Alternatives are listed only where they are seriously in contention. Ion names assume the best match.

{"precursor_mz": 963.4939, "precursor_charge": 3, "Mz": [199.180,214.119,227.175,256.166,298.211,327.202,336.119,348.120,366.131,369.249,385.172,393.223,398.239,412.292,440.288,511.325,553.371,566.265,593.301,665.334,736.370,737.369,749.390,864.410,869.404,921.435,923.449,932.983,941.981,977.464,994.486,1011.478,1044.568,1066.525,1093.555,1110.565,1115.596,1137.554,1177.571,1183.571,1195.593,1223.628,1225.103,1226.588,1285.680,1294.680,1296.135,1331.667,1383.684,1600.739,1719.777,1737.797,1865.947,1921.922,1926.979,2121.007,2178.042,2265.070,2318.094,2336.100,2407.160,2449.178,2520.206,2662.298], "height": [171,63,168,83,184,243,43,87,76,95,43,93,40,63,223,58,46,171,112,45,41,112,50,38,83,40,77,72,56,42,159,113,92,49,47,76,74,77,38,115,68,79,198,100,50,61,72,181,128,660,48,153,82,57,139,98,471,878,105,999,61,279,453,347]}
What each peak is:
199.180  a2
214.119  int(AAA)
227.175  b2
256.166  int(IAA)
298.211  b3
327.202  int(IAAA)
369.249  b4
393.223  y3
412.292  a5
440.288  b5
553.371  b6
869.404  y15++
1225.103  y23++
1226.588  y10
1296.135  y25++
1331.667  y26++
1600.739  y14
1719.777  y15-H2O
1737.797  y15
1921.922  y17
2121.007  y19
2178.042  y20
2265.070  y21
2318.094  y22-H2O
2336.100  y22
2449.178  y23
2520.206  y24
2662.298  y26
Match: IIAAALASGAQAIHPGYGFLSENAD(cam)FAR, probability 20%; or IIAAALASGAQAIHPGYGFLSE(cam)NADFAR, probability 15%; or anything else, probability 65%
Precursor neutral mass: 2887.460 Da

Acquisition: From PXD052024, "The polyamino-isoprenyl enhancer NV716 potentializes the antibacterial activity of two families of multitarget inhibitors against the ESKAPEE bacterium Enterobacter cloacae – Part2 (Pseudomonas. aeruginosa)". The specimen is from Pseudomonas aeruginosa BWHPSA046. Conditions of this sample: strain: PAO1; material: total cell lysate; extract: streptavidin enrichment of desthiobiotin-clicked proteins. The proteins underwent trypsin digestion. Measured on Q Exactive Plus. Fragment m/z values are singly charged equivalents where a charge could be assigned, and as recorded otherwise.